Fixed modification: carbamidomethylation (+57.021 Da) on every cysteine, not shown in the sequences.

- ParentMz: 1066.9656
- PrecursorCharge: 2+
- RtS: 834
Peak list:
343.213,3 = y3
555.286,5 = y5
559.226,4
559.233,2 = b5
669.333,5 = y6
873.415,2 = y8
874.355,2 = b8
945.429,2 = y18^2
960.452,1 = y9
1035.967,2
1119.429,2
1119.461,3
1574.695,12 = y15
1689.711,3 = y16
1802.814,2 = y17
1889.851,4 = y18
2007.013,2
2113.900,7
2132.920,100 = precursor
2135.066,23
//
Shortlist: {"ENSLDPM[+15.9949]AGQNSGFNPDPAR": "99%"}
PTMs: oxidation on M7
Mass error: -2.9 ppm
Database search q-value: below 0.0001
Protein: Uncharacterized protein (Amuc_0338, B2UMX1)
Position in protein: 71-90
Observed mass: 2131.917 Da
Residues the ladder does not order: E1-N2, P6-A8, G9-N11, G13-F14, P16-D17, P18-R20

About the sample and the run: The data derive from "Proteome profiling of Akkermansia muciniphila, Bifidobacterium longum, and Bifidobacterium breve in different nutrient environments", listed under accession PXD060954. The sample is from Akkermansia muciniphila ATCC BAA-835. Digestion was done with trypsin. The spectra were recorded on timsTOF Pro.